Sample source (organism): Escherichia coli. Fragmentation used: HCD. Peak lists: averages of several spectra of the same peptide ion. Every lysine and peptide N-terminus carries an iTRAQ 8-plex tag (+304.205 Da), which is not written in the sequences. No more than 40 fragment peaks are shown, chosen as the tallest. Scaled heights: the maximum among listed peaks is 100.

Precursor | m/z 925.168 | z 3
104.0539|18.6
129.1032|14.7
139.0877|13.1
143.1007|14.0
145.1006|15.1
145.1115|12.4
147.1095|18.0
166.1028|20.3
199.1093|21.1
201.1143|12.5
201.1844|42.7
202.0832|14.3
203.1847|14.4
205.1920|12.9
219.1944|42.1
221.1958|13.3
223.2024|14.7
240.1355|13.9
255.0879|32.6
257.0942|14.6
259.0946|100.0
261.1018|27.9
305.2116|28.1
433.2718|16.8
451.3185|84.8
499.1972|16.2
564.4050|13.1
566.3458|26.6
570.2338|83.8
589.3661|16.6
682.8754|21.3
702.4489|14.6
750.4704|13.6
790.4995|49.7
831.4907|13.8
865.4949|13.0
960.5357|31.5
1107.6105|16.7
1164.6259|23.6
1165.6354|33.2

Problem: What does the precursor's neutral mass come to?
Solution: Computed: 2772.482 Da. Method: (m/z − 1.00728) × 3.

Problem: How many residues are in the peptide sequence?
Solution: Its length is 21 residues.

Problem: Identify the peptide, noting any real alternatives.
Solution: QGVLEEFGVTMIGATADAIDK (99%)

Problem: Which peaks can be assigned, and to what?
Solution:
451.3185	y1
1165.6354	y9
960.5357	b6
305.2116	whole tag
566.3458	y2
1164.6259	b8
104.0539	imm. M
433.2718	b1
1107.6105	b7
589.3661	b3
702.4489	b4
831.4907	b5
750.4704	y4
865.4949	y5

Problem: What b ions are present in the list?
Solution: b1, b3, b4, b5, b6, b7 and b8.

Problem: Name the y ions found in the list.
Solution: y1, y2, y4, y5 and y9.

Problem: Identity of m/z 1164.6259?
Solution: The signal at m/z 1164.6259 is annotated b8: the first 8 residues (QGVLEEFG), charge 1+.